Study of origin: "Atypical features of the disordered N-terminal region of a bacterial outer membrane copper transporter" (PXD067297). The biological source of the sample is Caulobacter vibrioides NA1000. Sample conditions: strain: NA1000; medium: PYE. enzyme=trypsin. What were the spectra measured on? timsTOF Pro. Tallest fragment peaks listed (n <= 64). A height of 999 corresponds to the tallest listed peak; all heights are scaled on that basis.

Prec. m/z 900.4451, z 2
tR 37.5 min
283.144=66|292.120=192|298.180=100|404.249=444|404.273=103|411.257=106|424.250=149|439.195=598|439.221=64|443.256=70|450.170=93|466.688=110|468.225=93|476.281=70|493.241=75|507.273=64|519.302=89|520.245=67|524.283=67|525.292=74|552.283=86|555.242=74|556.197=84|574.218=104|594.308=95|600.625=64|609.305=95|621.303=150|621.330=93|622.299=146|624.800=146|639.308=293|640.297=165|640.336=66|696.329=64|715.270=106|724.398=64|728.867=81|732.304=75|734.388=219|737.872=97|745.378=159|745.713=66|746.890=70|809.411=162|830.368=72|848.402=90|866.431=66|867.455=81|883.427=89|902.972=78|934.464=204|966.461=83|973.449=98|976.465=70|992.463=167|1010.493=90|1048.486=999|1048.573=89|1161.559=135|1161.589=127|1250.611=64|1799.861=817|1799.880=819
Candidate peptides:
1. FYQLSLGGSGAEDASIGK [99%]
Modifications: none
Elemental formula: C79H122N20O28
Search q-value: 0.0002
Precursor neutral mass: 1798.876 Da
Termini: one end was not made by the enzyme
Residues the ladder does not order: F1-Y2, S9-G10, A11-A14, S15-K18
Ion assignments: a2 283.144, y4 404.249, b3 439.195, a4 524.283, b4 552.283, b5-H2O 621.303, b5-NH3 622.299, y14++ 624.800, b5 639.308, b6-H2O 734.388, y16++ 745.378, b7 809.411, b8 866.431, y10 934.464, y11-H2O 973.449, b10 1010.493, y12 1048.486, y13 1161.589, p 1799.880